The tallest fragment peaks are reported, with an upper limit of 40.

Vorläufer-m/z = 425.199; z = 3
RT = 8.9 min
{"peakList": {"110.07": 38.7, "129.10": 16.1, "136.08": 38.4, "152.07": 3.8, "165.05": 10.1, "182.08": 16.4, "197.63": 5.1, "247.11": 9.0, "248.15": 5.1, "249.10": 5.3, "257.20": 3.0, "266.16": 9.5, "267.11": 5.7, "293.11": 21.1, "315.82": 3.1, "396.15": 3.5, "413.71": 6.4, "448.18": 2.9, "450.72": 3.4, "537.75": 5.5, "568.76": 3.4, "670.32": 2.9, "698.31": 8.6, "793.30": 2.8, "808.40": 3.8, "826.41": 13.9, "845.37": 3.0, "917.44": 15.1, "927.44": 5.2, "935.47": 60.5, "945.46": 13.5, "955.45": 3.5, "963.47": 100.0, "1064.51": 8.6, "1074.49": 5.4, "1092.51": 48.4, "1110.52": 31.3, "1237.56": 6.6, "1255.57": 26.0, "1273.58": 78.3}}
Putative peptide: HKKSSEEHEY 99%
Calculated mass: 1272.5735 Da
Matched intensity: 77%
Organism: Homo sapiens
Observed mass: 1272.575 Da
Matched peaks:
963.47 → b8
1273.58 → p
935.47 → a8
1092.51 → b9
110.07 → immonium H
136.08 → immonium Y
293.11 → y2-H2O
182.08 → y1
826.41 → b7
945.46 → b8-H2O
266.16 → b2
1064.51 → a9
413.71 → b7^2+
267.11 → internal-EH
537.75 → b9-H2O^2+
1074.49 → b9-H2O
249.10 → internal-EH-H2O
248.15 → b2-H2O
197.63 → b3^2+
808.40 → b7-H2O
396.15 → internal-EEH
568.76 → y9^2+
257.20 → internal-KK
448.18 → y3
793.30 → y6

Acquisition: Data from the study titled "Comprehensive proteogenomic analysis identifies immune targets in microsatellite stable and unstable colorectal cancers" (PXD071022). The sample was prepared from Homo sapiens. Sample details: material: primary tumor tissue (colon); clinical group: colorectal adenocarcinoma; extract: HLA class I peptides (W6/32 immunoprecipitation). Proteolytic digestion was not part of the sample preparation. Source instrument: Orbitrap Ascend.